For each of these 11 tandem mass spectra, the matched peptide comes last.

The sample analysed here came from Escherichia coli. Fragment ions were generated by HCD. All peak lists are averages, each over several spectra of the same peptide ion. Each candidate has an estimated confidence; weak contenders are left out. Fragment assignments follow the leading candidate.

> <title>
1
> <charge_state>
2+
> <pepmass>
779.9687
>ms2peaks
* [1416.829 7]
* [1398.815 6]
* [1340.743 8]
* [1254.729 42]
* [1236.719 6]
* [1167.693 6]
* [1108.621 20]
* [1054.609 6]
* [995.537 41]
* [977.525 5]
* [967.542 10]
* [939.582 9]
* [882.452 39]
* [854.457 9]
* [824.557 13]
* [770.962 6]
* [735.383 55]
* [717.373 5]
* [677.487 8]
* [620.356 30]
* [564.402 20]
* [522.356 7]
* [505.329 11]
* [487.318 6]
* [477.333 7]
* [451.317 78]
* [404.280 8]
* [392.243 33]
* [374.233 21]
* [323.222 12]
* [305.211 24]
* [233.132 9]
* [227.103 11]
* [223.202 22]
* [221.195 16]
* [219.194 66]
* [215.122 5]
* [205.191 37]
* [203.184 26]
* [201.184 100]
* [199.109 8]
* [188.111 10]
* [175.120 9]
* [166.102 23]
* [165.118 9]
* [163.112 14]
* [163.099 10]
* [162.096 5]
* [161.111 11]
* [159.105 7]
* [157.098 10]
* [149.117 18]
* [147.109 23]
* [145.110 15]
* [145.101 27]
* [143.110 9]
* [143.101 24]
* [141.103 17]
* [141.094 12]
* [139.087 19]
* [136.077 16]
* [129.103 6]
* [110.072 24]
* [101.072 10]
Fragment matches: 451.317 -> y1 +K[iTRAQ8plex] | 564.402 -> y2 +I | 677.487 -> y3 +L | 824.557 -> y4 +F | 939.582 -> y5 +D | 1054.609 -> y6 +D | 1167.693 -> y7 +L | 392.243 -> b1 +[iTRAQ8plex]-S | 505.329 -> b2 +L | 620.356 -> b3 +D | 735.383 -> b4 +D | 882.452 -> b5 +F | 995.537 -> b6 +L | 1108.621 -> b7 +I | 487.318 -> b2-H2O | 717.373 -> b4-H2O | 977.525 -> b6-H2O | 477.333 -> a2 | 854.457 -> a5 | 967.542 -> a6 | 770.962 -> precursor-H2O²⁺ | 305.211 -> cleaved tag
Sequences that fit:
#1 [iTRAQ8plex]-SLDDFLIK[iTRAQ8plex] 0.99

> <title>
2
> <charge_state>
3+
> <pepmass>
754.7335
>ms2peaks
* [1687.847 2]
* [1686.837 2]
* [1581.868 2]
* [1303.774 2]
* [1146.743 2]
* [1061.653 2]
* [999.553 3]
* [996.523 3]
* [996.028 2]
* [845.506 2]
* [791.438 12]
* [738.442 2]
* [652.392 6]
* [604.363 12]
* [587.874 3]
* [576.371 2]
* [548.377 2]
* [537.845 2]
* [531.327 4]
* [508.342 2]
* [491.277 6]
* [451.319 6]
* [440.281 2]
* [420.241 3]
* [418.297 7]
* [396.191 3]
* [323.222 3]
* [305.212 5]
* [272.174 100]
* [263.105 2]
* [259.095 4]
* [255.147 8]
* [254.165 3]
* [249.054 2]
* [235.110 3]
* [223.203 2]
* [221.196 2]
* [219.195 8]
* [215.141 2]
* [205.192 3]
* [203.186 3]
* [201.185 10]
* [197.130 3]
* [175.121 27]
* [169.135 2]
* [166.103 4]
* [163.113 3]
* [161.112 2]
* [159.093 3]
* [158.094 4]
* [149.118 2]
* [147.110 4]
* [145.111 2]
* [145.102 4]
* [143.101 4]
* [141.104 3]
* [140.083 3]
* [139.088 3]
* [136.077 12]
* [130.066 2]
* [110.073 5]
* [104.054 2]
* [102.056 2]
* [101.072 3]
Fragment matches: 175.121 -> y1 +R | 272.174 -> y2 +P | 418.297 -> b1 +[iTRAQ8plex]-I | 1061.653 -> b7 | 531.327 -> b7²⁺ | 587.874 -> b8²⁺ +I | 1303.774 -> b9 +E | 652.392 -> b9²⁺ | 1581.868 -> b11 +YD | 791.438 -> b11²⁺ | 996.028 -> b14²⁺ +FFD | 158.094 -> y1-NH3 | 254.165 -> y2-H2O | 255.147 -> y2-NH3 | 235.110 -> int(YA) | 263.105 -> int(DF) | 102.056 -> Imm-E | 136.077 -> Imm-Y | 305.212 -> cleaved tag | 996.523 -> b14²⁺+i
Sequences that fit:
#1 [iTRAQ8plex]-IVRPGYAIEYDFFDPR 0.90

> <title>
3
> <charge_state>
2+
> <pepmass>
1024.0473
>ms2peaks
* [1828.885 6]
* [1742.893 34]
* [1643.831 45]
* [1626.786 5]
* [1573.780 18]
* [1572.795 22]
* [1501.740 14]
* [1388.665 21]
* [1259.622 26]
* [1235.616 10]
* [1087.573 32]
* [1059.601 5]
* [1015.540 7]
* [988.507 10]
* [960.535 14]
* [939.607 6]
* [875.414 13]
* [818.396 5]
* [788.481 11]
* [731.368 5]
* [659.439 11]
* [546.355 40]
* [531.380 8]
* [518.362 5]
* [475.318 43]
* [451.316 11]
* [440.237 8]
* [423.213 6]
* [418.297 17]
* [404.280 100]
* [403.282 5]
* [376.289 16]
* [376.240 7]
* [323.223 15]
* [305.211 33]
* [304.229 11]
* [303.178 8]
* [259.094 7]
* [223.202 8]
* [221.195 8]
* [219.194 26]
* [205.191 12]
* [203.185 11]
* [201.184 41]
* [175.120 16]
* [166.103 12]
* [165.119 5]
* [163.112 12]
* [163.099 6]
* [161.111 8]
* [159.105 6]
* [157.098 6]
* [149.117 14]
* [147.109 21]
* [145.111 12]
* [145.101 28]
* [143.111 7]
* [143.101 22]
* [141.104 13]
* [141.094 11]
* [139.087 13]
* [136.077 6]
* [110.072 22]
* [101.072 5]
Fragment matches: 175.120 -> y1 +R | 303.178 -> y3 +GA | 440.237 -> y4 +H | 731.368 -> y6 +YQ | 818.396 -> y7 +S | 875.414 -> y8 +G | 988.507 -> y9 +L | 1087.573 -> y10 +V | 1259.622 -> y12 +GD | 1388.665 -> y13 +E | 1501.740 -> y14 +L | 1572.795 -> y15 +A | 1643.831 -> y16 +A | 404.280 -> b1 +[iTRAQ8plex]-V | 475.318 -> b2 +A | 546.355 -> b3 +A | 659.439 -> b4 +L | 788.481 -> b5 +E | 960.535 -> b7 +GD | 1059.601 -> b8 +V | 423.213 -> y4-NH3 | 1626.786 -> y16-NH3 | 376.289 -> a1 | 518.362 -> a3 | 1015.540 -> precursor-NH3²⁺ | 101.072 -> Imm-Q | 110.072 -> Imm-H | 136.077 -> Imm-Y | 305.211 -> cleaved tag | 1573.780 -> y15+i
Sequences that fit:
#1 [iTRAQ8plex]-VAALEGDVLGSYQHGAR 0.99

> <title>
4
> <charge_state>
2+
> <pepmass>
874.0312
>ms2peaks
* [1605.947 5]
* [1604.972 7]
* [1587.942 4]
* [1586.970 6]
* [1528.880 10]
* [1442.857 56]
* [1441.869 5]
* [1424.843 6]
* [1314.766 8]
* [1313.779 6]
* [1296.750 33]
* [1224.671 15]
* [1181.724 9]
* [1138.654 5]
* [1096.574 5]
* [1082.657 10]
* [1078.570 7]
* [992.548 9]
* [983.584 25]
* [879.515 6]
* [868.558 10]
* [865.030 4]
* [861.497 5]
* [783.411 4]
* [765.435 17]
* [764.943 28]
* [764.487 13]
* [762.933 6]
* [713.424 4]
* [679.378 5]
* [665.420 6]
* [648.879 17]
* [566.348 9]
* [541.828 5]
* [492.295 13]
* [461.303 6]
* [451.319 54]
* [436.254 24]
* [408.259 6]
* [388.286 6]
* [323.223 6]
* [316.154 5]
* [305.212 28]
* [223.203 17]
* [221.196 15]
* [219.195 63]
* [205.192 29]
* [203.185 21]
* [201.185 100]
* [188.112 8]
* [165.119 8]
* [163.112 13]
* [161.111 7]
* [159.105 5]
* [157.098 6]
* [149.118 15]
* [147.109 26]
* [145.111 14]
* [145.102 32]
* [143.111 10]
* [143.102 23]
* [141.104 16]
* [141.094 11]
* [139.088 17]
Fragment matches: 451.319 -> y1 +K[iTRAQ8plex] | 566.348 -> y2 +D | 665.420 -> y3 +V | 764.487 -> y4 +V | 879.515 -> y5 +D | 436.254 -> b1 +[iTRAQ8plex]-M | 868.558 -> b2 +K[iTRAQ8plex] | 983.584 -> b3 +D | 1082.657 -> b4 +V | 541.828 -> b4²⁺ | 1181.724 -> b5 +V | 1296.750 -> b6 +D | 648.879 -> b6²⁺ | 861.497 -> y5-H2O | 408.259 -> a1 | 865.030 -> precursor-H2O²⁺ | 305.212 -> cleaved tag
Sequences that fit:
#1 [iTRAQ8plex]-MK[iTRAQ8plex]DVVDK[iTRAQ8plex] 0.99

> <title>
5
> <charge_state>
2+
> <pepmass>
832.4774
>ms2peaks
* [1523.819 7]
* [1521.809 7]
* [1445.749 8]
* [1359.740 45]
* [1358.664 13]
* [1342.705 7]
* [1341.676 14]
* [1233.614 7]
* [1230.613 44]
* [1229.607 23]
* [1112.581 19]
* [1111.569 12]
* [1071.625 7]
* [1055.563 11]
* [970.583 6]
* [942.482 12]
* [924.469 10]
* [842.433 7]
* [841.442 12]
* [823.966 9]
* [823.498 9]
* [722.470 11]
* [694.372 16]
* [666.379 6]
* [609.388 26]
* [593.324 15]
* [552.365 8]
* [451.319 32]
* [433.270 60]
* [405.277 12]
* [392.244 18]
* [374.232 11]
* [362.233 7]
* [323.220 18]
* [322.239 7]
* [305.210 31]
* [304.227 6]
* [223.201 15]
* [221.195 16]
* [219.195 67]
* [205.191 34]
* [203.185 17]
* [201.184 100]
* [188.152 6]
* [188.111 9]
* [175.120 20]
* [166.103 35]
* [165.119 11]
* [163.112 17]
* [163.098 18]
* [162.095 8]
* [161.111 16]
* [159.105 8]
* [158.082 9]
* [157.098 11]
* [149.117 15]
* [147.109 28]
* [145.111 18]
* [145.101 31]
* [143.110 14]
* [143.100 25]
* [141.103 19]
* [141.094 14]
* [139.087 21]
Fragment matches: 451.319 -> y1 +K[iTRAQ8plex] | 552.365 -> y2 +T | 609.388 -> y3 +G | 722.470 -> y4 +L | 823.498 -> y5 +T | 970.583 -> y6 +F | 1071.625 -> y7 +T | 392.244 -> b1 +[iTRAQ8plex]-S | 593.324 -> b3 +SN | 694.372 -> b4 +T | 841.442 -> b5 +F | 942.482 -> b6 +T | 1055.563 -> b7 +L | 1112.581 -> b8 +G | 924.469 -> b6-H2O | 666.379 -> a4 | 823.966 -> precursor-NH3²⁺ | 305.210 -> cleaved tag | 842.433 -> b5+i
Sequences that fit:
#1 [iTRAQ8plex]-SSNTFTLGTK[iTRAQ8plex] 0.99

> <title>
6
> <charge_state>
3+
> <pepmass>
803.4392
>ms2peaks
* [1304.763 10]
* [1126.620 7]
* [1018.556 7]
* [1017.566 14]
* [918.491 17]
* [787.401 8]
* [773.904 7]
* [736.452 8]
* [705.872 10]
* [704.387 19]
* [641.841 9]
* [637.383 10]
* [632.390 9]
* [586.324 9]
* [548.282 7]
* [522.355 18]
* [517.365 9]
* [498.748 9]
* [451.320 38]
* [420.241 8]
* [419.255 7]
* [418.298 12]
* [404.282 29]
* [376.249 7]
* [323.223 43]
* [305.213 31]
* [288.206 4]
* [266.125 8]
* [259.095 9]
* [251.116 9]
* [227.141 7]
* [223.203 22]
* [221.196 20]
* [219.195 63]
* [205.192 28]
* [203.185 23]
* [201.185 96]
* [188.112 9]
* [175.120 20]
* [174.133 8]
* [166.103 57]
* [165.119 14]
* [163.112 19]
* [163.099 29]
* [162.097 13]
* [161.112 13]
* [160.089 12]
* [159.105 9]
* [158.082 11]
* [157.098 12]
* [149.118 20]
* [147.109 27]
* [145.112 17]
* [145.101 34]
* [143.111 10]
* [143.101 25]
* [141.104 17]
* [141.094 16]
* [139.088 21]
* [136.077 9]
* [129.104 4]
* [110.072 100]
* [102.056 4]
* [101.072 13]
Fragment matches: 451.320 -> y1 +K[iTRAQ8plex] | 522.355 -> y2 +A | 637.383 -> y3 +D | 736.452 -> y4 +V | 404.282 -> b1 +[iTRAQ8plex]-V | 517.365 -> b2 +I | 632.390 -> b3 +N[Deamidated] | 918.491 -> b6 +GDN | 641.841 -> b9²⁺ +VHQ | 705.872 -> b10²⁺ +Q | 787.401 -> b11²⁺ +Y | 101.072 -> Imm-Q | 110.072 -> Imm-H | 136.077 -> Imm-Y | 305.213 -> cleaved tag
Sequences that fit:
#1 [iTRAQ8plex]-VIN[Deamidated]GDNVHQQYVVDAK[iTRAQ8plex] 0.95

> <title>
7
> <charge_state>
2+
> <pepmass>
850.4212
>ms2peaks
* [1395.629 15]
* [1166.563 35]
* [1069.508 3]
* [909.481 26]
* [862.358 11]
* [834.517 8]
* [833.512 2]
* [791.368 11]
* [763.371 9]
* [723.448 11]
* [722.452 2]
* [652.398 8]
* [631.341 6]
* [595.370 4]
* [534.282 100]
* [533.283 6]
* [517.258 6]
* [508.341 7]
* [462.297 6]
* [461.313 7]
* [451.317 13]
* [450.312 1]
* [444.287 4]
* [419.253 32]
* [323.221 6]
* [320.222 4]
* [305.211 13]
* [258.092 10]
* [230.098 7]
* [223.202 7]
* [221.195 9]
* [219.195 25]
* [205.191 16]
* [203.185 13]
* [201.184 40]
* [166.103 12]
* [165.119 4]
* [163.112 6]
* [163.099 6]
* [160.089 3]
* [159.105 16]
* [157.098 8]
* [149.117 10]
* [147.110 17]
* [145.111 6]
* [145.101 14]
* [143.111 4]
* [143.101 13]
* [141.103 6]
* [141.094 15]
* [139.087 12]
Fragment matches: 451.317 -> y1 +K[iTRAQ8plex] | 508.341 -> y2 +G | 595.370 -> y3 +S | 652.398 -> y4 +G | 909.481 -> y6 +PC[Carbamidomethyl] | 1069.508 -> y7 +C[Carbamidomethyl] | 1166.563 -> y8 +P | 419.253 -> b1 +[iTRAQ8plex]-N | 534.282 -> b2 +D | 631.341 -> b3 +P | 791.368 -> b4 +C[Carbamidomethyl] | 517.258 -> b2-NH3 | 763.371 -> a4 | 305.211 -> cleaved tag
Sequences that fit:
#1 [iTRAQ8plex]-NDPC[Carbamidomethyl]PC[Carbamidomethyl]GSGK[iTRAQ8plex] 0.99

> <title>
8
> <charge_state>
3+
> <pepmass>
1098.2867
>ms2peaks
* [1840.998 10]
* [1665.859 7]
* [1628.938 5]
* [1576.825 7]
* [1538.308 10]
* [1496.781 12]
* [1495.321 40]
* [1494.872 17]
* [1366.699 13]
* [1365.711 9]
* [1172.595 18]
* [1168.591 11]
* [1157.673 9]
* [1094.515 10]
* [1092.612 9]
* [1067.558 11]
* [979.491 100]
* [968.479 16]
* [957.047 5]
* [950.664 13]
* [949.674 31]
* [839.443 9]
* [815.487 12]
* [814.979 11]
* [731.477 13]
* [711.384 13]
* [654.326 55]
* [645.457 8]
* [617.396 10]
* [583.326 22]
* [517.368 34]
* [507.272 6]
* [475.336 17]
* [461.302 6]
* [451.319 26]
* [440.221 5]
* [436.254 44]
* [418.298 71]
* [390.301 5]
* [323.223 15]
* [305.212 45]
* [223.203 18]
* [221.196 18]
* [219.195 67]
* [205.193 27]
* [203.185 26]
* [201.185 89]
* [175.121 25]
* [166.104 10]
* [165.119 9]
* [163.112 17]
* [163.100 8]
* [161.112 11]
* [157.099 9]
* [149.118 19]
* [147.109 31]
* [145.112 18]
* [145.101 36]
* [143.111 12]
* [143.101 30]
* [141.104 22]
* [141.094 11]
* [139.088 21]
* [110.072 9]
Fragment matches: 175.121 -> y1 +R | 654.326 -> y5 | 979.491 -> y8 +PLD | 1094.515 -> y9 +D | 1172.595 -> y18²⁺ | 418.298 -> b1 +[iTRAQ8plex]-L | 517.368 -> b2 +V | 949.674 -> b3 +K[iTRAQ8plex] | 475.336 -> b3²⁺ | 1157.673 -> b13²⁺ | 390.301 -> a1 | 1092.612 -> precursor-NH3³⁺ | 440.221 -> int(PLDN) | 305.212 -> cleaved tag | 950.664 -> b3+i
Sequences that fit:
#1 [iTRAQ8plex]-LVK[iTRAQ8plex]PWVGGYTGK[iTRAQ8plex]DPLDNTYTR 0.90

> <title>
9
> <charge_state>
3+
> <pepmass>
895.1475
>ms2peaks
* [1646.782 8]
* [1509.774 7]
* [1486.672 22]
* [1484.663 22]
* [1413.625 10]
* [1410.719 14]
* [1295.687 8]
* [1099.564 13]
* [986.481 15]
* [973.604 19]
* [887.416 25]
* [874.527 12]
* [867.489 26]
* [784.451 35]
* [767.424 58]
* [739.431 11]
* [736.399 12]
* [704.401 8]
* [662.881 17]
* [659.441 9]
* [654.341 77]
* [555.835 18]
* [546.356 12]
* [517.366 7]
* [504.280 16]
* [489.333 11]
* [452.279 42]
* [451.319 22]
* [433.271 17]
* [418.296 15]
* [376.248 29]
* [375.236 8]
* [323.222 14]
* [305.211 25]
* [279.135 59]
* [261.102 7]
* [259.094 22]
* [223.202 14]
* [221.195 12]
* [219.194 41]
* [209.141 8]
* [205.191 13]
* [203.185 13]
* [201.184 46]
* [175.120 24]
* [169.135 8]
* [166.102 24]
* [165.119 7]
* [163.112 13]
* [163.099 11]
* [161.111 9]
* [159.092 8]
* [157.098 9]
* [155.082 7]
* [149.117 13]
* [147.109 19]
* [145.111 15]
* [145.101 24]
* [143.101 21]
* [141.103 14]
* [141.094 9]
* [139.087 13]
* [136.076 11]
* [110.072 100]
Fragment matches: 887.416 -> y7 | 986.481 -> y8 +V | 1099.564 -> y9 +I | 433.271 -> b1 +[iTRAQ8plex]-Q | 546.356 -> b2 +L | 659.441 -> b3 +I | 874.527 -> b5 +NT | 973.604 -> b6 +V | 555.835 -> b7²⁺ +H | 662.881 -> b9²⁺ +VD | 736.399 -> b10²⁺ +M[Oxidation] | 259.094 -> y2-H2O | 1295.687 -> y11-CH4SO | 1410.719 -> y12-CH4SO | 1509.774 -> y13-CH4SO | 110.072 -> Imm-H | 305.211 -> cleaved tag
Sequences that fit:
#1 [iTRAQ8plex]-QLINTVHVDM[Oxidation]LIVPLRDEEE 0.99

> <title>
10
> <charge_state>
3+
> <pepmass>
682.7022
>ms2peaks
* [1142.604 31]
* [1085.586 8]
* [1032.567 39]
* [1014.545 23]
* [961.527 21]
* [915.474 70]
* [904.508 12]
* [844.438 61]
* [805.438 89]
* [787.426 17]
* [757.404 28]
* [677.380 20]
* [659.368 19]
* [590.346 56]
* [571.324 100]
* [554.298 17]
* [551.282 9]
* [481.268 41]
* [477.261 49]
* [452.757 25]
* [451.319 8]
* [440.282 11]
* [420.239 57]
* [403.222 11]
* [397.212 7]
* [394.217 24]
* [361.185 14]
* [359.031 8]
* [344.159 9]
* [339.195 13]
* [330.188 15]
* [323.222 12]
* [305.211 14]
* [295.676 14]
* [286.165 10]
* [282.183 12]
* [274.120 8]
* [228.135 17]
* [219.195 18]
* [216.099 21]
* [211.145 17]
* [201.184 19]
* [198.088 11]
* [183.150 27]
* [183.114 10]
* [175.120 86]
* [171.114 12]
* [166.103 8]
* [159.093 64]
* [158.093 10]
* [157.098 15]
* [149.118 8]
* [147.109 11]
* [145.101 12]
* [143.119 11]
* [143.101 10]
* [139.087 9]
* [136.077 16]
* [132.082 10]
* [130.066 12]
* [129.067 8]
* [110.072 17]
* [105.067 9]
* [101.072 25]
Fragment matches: 175.120 -> y1 +R | 361.185 -> y3 +AD | 571.324 -> y5 +PI | 286.165 -> y5²⁺ | 757.404 -> y6 +W | 844.438 -> y7 +S | 915.474 -> y8 +A | 1014.545 -> y9 +V | 1085.586 -> y10 +A | 1142.604 -> y11 +G | 420.239 -> b1 +[iTRAQ8plex]-N[Deamidated] | 477.261 -> b2 +G | 590.346 -> b3 +I | 677.380 -> b4 +S | 805.438 -> b5 +Q | 904.508 -> b6 +V | 961.527 -> b7 +G | 1032.567 -> b8 +A | 158.093 -> y1-NH3 | 344.159 -> y3-NH3 | 554.298 -> y5-NH3 | 659.368 -> b4-H2O | 787.426 -> b5-H2O | 129.067 -> int(GA) | 143.119 -> int(GI-CO) | 157.098 -> int(VG) | 171.114 -> int(GI) | 183.150 -> int(PI-CO) | 198.088 -> int(SQ-H2O) | 211.145 -> int(PI) | 216.099 -> int(SQ) | 228.135 -> int(QV) | 274.120 -> int(SW) | 282.183 -> int(PIA) | 397.212 -> int(PIAD) | 101.072 -> Imm-Q | 159.093 -> Imm-W | 305.211 -> cleaved tag
Sequences that fit:
#1 [iTRAQ8plex]-N[Deamidated]GISQVGAVASWPIADR 0.99

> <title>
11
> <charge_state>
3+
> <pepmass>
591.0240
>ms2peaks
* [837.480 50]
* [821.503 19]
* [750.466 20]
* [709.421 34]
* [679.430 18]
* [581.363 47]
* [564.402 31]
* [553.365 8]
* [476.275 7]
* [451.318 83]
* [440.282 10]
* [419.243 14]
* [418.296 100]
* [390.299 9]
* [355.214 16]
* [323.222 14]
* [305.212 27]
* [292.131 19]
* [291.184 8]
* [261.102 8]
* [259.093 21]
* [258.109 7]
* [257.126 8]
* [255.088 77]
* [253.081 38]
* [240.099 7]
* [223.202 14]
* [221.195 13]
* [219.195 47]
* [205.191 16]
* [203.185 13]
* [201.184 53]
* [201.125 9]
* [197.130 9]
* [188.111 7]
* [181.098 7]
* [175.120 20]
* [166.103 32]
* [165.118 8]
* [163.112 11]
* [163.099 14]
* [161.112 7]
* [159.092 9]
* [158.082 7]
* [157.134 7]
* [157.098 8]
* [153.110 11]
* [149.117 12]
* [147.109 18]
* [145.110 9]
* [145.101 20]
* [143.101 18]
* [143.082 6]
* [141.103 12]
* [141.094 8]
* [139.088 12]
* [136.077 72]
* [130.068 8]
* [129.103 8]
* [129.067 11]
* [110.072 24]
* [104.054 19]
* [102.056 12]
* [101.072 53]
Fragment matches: 451.318 -> y1 +K[iTRAQ8plex] | 564.402 -> y2 +L | 679.430 -> y3 +D | 750.466 -> y4 +A | 821.503 -> y5 +A | 418.296 -> b1 +[iTRAQ8plex]-L | 581.363 -> b2 +Y | 709.421 -> b3 +Q | 837.480 -> b4 +Q | 390.299 -> a1 | 553.365 -> a2 | 258.109 -> int(AAD) | 101.072 -> Imm-Q | 136.077 -> Imm-Y | 305.212 -> cleaved tag
Sequences that fit:
#1 [iTRAQ8plex]-LYQQLAADLK[iTRAQ8plex] 0.99